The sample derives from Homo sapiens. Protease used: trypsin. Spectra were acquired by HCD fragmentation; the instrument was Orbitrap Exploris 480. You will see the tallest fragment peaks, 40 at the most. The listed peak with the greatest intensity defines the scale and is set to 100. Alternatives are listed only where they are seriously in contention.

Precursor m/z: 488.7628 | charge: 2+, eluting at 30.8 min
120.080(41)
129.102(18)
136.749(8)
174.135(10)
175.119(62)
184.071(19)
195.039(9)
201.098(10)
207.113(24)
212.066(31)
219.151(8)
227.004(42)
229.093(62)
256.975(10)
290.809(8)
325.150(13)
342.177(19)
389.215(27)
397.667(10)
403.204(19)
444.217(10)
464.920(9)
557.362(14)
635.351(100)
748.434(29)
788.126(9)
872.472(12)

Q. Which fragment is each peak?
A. y1 +R = 175.119 | y3 +VD = 389.215 | y5 +FV = 635.351 | y6 +L = 748.434 | b2 +NN = 229.093 | b3 +L = 342.177 | b2-17 = 212.066 | b3-17 = 325.150 | a2 = 201.098 | imm F = 120.080

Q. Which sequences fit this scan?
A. {"NNLFVVDR": "firm"}

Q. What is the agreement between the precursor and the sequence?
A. The theoretical value, m/z 488.7642, yields a relative error of -2.8 ppm.

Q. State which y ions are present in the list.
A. y1, y3, y5 and y6.

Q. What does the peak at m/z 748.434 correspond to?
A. Assignment for m/z 748.434: y6, i.e. the last 6 residues (LFVVDR), charge 1+.

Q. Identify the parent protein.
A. AT-rich interactive domain-containing protein 1B (ARID1B, Q8NFD5), residues 1865 to 1872.